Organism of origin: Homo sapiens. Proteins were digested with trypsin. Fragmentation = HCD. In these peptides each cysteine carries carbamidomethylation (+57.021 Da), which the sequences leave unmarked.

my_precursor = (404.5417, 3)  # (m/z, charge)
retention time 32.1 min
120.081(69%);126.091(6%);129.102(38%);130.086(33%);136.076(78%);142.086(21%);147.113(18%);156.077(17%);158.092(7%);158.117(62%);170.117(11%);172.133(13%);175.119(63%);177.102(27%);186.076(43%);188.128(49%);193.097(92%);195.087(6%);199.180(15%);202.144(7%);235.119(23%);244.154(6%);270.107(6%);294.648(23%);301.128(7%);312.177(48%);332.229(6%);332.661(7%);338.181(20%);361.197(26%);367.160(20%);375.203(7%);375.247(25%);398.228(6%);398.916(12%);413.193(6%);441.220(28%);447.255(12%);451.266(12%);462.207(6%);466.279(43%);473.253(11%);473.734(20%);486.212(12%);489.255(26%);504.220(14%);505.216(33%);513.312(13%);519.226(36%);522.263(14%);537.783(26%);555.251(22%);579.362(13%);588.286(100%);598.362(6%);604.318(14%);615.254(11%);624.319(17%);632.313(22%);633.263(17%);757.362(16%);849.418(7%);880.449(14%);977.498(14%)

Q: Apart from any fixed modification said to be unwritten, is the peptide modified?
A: The answer is no.

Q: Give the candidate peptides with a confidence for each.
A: HPPGDEIYRK
How sure: strong

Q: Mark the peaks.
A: y1-H2O at 129.10 | y1-NH3 at 130.09 | imm(Y) at 136.08 | y1 at 147.11 | b2 at 235.12 | internal-PGD at 270.11 | internal-PPGD at 367.16 | y3 at 466.28 | b5-H2O at 486.21 | y8²⁺ at 489.26 | b5 at 504.22 | y9²⁺ at 537.78 | y4 at 579.36 | b6-H2O at 615.25 | b6 at 633.26 | y7 at 880.45 | y8 at 977.50